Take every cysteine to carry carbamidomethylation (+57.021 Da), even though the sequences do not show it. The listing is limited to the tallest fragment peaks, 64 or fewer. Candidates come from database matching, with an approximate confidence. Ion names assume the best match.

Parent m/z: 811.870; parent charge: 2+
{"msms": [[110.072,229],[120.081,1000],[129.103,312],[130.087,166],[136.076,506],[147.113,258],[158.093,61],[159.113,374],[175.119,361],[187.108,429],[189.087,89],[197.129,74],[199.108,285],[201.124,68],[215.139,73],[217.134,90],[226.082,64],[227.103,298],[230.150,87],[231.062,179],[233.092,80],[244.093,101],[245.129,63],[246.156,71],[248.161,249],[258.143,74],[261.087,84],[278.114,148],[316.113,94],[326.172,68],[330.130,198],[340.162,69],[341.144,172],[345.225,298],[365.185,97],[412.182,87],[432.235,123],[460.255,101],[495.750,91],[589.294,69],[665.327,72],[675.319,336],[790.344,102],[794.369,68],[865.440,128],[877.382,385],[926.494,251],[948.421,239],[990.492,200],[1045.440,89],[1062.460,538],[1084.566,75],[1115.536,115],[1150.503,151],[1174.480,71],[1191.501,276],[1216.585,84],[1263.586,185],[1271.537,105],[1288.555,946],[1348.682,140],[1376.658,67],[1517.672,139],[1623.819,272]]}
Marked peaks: 175.12: y1; 345.23: y3; 460.26: y4; 589.29: y5; 865.44: y7; 1115.54: y9; 1216.59: y10; 278.11: b2; 158.09: y1-NH3; 261.09: b2-NH3; 136.08: Imm-Y
Sequences that fit:
#1 YNETSYYIEN(+0.98)GLR (probable)
Modified residues: deamidation on N10; Chemical formula: C72H103N17O26; Monoisotopic mass: 1621.7260 Da; Explained intensity: 16%; Bond coverage: 8 of 12; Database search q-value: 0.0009; Observed mass: 1621.725 Da; Stretches of unproven order: Y1-N2, S5-Y6, Y7-I8, G11-L12

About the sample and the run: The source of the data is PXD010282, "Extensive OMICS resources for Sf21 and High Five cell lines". Organisms in this study: Spodoptera frugiperda and Trichoplusia ni. The protein sample was treated with trypsin for digestion. These are deconvoluted peaks, so an ion of higher charge, the precursor included, can appear at its 1+ m/z.